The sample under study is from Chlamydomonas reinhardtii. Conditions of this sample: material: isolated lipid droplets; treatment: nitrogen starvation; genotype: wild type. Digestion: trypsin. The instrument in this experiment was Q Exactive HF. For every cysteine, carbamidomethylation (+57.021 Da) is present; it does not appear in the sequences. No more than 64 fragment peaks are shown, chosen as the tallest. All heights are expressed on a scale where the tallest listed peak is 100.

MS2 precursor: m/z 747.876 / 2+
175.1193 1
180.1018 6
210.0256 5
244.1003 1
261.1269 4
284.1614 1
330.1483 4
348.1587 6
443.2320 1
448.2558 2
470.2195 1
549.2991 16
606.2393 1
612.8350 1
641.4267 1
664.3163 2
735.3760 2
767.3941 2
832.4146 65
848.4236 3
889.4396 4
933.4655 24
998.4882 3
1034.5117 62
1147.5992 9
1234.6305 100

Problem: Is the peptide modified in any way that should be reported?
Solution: Yes (oxidation on M2).

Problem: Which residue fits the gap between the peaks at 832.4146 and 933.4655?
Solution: The difference is 101.0509, which corresponds to threonine (T), residue mass 101.0477.

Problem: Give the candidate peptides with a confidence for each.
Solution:
1) IM(ox)SLTTPADVSSTR, 99%

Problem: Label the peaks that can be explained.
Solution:
y12: 1234.63
y8: 832.41
y10: 1034.51
y9: 933.47
y5: 549.30
y11: 1147.60
b3: 348.16
b3-H2O: 330.15
b2: 261.13
b3-CH4SO: 284.16
b4-H2O: 443.23
y1: 175.12